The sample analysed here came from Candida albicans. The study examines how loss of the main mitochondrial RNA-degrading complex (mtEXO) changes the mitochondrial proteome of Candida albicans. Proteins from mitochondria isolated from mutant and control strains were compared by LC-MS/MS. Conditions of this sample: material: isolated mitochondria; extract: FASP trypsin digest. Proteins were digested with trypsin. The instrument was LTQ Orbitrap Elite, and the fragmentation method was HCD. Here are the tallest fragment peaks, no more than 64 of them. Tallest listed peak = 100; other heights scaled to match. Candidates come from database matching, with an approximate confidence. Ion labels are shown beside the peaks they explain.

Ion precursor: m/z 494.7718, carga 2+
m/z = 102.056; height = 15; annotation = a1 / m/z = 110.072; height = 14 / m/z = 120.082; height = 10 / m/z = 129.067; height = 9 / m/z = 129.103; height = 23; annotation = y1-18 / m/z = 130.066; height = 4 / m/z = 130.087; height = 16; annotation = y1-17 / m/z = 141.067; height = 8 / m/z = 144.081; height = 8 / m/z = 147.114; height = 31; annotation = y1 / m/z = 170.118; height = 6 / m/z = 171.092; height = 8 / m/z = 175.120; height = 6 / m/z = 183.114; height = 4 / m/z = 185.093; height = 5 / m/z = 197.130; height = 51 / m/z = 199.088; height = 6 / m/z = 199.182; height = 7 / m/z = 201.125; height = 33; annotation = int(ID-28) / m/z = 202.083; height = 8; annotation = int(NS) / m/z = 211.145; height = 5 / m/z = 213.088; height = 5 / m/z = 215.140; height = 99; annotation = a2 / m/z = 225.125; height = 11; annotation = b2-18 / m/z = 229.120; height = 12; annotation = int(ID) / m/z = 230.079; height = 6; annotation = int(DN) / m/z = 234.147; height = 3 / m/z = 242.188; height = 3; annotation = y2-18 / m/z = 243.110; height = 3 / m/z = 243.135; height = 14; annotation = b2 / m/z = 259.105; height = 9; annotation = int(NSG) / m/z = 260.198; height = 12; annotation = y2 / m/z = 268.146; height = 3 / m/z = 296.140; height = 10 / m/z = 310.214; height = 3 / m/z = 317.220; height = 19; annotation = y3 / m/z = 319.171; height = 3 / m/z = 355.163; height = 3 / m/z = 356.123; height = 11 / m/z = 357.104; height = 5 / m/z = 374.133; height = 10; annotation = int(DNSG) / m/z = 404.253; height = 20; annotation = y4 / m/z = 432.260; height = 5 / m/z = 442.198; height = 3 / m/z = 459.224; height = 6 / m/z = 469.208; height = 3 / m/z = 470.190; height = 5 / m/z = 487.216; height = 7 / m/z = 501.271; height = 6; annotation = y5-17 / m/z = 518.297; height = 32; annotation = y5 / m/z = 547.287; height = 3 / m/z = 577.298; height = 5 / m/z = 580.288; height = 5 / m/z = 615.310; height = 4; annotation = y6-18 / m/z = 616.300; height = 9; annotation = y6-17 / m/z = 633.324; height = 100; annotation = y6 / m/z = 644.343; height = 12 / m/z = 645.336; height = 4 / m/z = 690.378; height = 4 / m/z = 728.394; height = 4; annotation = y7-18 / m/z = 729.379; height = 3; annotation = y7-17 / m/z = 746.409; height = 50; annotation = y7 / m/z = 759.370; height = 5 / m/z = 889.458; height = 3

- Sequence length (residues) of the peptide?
  9 residues in total.

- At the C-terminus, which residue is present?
  The residue is lysine (K).

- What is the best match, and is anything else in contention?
  ELIDNSGLK (firm, 99%)